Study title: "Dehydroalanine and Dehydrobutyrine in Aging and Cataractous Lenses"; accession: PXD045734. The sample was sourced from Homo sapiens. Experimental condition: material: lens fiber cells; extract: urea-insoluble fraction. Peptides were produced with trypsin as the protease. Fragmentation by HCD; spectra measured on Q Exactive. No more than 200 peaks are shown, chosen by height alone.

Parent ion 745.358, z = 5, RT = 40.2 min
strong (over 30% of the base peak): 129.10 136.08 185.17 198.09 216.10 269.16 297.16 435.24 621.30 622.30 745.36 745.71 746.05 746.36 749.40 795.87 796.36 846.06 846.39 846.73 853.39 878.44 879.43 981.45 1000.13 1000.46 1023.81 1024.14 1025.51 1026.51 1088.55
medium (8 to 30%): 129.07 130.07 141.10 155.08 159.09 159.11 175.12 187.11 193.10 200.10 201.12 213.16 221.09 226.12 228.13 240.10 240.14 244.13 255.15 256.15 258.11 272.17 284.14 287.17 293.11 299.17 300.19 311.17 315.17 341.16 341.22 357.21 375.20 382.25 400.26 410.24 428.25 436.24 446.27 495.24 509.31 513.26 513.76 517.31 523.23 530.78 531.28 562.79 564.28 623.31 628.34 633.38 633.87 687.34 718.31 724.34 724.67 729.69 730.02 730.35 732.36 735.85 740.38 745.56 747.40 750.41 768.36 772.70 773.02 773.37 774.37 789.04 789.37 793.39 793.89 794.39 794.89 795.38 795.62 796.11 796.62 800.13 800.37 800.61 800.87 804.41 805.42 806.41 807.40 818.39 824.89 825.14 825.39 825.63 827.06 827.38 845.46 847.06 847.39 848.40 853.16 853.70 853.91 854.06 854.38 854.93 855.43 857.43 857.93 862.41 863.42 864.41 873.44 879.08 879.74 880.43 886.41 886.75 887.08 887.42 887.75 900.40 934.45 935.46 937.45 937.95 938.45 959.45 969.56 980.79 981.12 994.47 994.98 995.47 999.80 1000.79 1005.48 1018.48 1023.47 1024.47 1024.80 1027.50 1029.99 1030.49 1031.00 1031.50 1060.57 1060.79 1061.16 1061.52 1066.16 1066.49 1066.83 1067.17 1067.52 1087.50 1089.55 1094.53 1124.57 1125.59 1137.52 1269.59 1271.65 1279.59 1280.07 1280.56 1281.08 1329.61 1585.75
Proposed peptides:
1. AGSVLVQAGPWVGYEQANC[Carbamidomethyl]KGEQFVFEKGEYPR plus a sodium ion in place of a proton (+21.982 Da), site not determined [90%]
Taxon: Homo sapiens
Observed mass: 3721.754 Da
What each peak is:
* 175.12 = y1+
* 272.17 = y2+
* 435.24 = y3+
* 564.28 = y4+
* 621.30 = y5+
* 749.40 = y6+
* 375.20 = y6++
* 878.44 = y7+
* 1025.51 = y8+
* 513.26 = y8++
* 1124.57 = y9+
* 562.79 = y9++
* 1271.65 = y10+
* 1585.75 = y13+
* 793.39 = y13++
* 857.43 = y14++
* 937.45 = y15++
* 994.47 = y16++
* 1029.99 = y17++
* 729.69 = y18+++
* 1279.59 = y21++
* 853.39 = y21+++
* 886.41 = y22+++
* 980.79 = y24+++
* 999.80 = y25+++
* 1023.47 = y26+++
* 1066.16 = y27+++
* 129.07 = b2+
* 216.10 = b3+
* 315.17 = b4+
* 428.25 = b5+
* 255.15 = y2-NH3+
* 732.36 = y6-NH3+
* 198.09 = b3-H2O+
* 297.16 = b4-H2O+
* 410.24 = b5-H2O+
* 509.31 = b6-H2O+
* 287.17 = a4+
* 400.26 = a5+
* 745.36 = precursor^5
* 155.08 = int GP
* 159.11 = int SV-CO
* 185.17 = int VL-CO
* 187.11 = int SV
* 193.10 = int GY-CO
* 200.10 = int QA
* 213.16 = int VL
* 221.09 = int GY
* 226.12 = int AGP
* 228.13 = int VQ
* 240.10 = int EQ-H2O
* 244.13 = int GSV
* 258.11 = int EQ
* 293.11 = int EY
* 299.17 = int VQA
* 300.19 = int SVL
* 341.16 = int GPW
* 341.22 = int LVQ
* 357.21 = int GSVL
* 136.08 = imm. Y
* 159.09 = imm. W
* 436.24 = y3+ M+1
* 622.30 = y5+ M+1
* 623.31 = y5+ M+2
* 730.02 = y18+++ M+1
* 730.35 = y18+++ M+2
* 745.56 = precursor^5 M+1
* 793.89 = y13++ M+1
* 794.39 = y13++ M+2
* 794.89 = y13++ M+3
* 857.93 = y14++ M+1
* 886.75 = y22+++ M+1
* 887.08 = y22+++ M+2
* 887.42 = y22+++ M+3
* 937.95 = y15++ M+1
* 938.45 = y15++ M+2
* 981.12 = y24+++ M+1
* 1000.13 = y25+++ M+1
* 1000.46 = y25+++ M+2
* 1000.79 = y25+++ M+3
* 1023.81 = y26+++ M+1
* 1024.14 = y26+++ M+2
* 1024.47 = y26+++ M+3
* 1026.51 = y8+ M+1
* 1030.49 = y17++ M+1
* 1031.00 = y17++ M+2
* 1031.50 = y17++ M+3
* 1066.49 = y27+++ M+1
* 1066.83 = y27+++ M+2
* 1067.17 = y27+++ M+3